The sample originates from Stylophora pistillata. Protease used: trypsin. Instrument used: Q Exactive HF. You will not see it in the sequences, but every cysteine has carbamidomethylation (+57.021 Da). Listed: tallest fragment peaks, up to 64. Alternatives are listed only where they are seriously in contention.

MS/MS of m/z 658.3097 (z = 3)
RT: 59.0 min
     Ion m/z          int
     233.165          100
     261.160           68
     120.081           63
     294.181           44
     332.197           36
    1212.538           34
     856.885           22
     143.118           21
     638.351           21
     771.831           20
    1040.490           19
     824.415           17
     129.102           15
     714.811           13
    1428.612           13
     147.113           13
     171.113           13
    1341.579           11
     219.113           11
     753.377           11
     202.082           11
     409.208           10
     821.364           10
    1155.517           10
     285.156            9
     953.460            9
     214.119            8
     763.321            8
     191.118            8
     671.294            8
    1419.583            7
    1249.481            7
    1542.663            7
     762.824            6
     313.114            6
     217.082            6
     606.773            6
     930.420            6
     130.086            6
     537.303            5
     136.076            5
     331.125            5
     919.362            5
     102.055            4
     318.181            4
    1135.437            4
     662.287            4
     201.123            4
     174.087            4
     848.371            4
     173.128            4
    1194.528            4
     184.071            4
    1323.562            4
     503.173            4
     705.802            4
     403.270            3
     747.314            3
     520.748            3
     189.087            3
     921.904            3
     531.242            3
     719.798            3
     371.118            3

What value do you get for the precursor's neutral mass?
1971.907 Da, where the mass equals 3 times (m/z − 1.00728).

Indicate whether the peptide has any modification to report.
Negative.

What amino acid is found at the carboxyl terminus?
K, that is, lysine.

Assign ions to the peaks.
- a2, 233.165
- b2, 261.160
- immonium F, 120.081
- y2, 294.181
- b3, 332.197
- y11, 1212.538
- y16²⁺, 856.885
- internal AV-CO, 143.118
- y5, 638.351
- y14²⁺, 771.831
- y9, 1040.490
- y7, 824.415
- y1-H2O, 129.102
- y13²⁺, 714.811
- y13, 1428.612
- y1, 147.113
- internal AV, 171.113
- y12, 1341.579
- internal FA, 219.113
- y6, 753.377
- internal NS, 202.082
- y3, 409.208
- y15²⁺, 821.364
- y10, 1155.517
- internal AVN, 285.156
- y8, 953.460
- internal VN, 214.119
- y14-NH3²⁺, 763.321
- internal FA-CO, 191.118
- y12²⁺, 671.294
- b14-NH3, 1419.583
- y14, 1542.663
- y14-H2O²⁺, 762.824
- internal NSE-H2O, 313.114
- internal SE, 217.082
- y11²⁺, 606.773
- y17²⁺, 930.420
- y1-NH3, 130.086
- y4, 537.303
- internal NSE, 331.125
- immonium E, 102.055
- internal FAV, 318.181
- y12-H2O²⁺, 662.287
- internal NS-CO, 174.087
- y16-NH3²⁺, 848.371
- y11-H2O, 1194.528
- internal NS-H2O, 184.071
- y12-H2O, 1323.562
- y13-H2O²⁺, 705.802
- y9²⁺, 520.748
- internal SE-CO, 189.087
- y17-NH3²⁺, 921.904

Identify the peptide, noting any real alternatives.
LFAVNSEGDSEADTKDFK (confidence 0.99)

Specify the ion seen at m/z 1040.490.
m/z 1040.490 is assigned as y9, that is, the last 9 residues (SEADTKDFK), charge 1+.

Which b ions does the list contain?
b2 and b3.

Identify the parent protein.
Neural cell adhesion molecule 1 (Ncam1, A0A2B4S6H3), residues 691 to 708.